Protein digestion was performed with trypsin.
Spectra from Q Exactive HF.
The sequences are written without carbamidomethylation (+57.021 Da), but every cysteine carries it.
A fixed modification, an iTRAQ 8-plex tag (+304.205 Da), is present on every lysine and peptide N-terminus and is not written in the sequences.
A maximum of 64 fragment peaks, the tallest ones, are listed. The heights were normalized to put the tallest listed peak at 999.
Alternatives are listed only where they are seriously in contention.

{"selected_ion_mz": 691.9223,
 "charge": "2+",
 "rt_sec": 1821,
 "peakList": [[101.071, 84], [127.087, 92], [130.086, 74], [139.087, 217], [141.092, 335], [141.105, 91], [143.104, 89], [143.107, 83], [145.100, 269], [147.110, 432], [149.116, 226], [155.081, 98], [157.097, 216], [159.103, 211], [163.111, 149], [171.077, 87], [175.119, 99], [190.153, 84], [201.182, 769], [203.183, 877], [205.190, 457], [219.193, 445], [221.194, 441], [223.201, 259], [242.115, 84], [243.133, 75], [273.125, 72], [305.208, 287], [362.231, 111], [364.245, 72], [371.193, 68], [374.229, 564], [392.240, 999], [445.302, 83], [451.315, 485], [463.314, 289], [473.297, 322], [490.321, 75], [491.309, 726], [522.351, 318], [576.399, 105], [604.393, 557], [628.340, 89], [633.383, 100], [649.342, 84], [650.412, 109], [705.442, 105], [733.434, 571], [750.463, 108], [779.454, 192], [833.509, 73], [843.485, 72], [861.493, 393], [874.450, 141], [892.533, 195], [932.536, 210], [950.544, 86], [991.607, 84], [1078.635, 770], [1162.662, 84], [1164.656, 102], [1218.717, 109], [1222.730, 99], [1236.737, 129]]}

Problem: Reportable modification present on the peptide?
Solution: No modification to report.

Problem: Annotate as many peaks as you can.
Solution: 451.315 y1 +K, 522.351 y2 +A, 650.412 y3 +Q, 779.454 y4 +E, 892.533 y5 +L, 991.607 y6 +V, 392.240 b1 +S, 491.309 b2 +V, 604.393 b3 +L, 733.434 b4 +E, 861.493 b5 +Q, 932.536 b6 +A, 633.383 y3-NH3, 473.297 b2-H2O, 843.485 b5-H2O, 364.245 a1, 463.314 a2, 576.399 a3, 705.442 a4, 371.193 int LEQ, 101.071 imm Q

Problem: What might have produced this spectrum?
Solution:
* SVLEQAK (prob. 99%)

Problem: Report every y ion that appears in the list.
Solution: y1, y2, y3, y4, y5 and y6.

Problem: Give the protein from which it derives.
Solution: Heat shock 70 kDa protein 4 (A0A8C2PDA7), residues 322 to 328 (not unique: other genes encoding it, 1).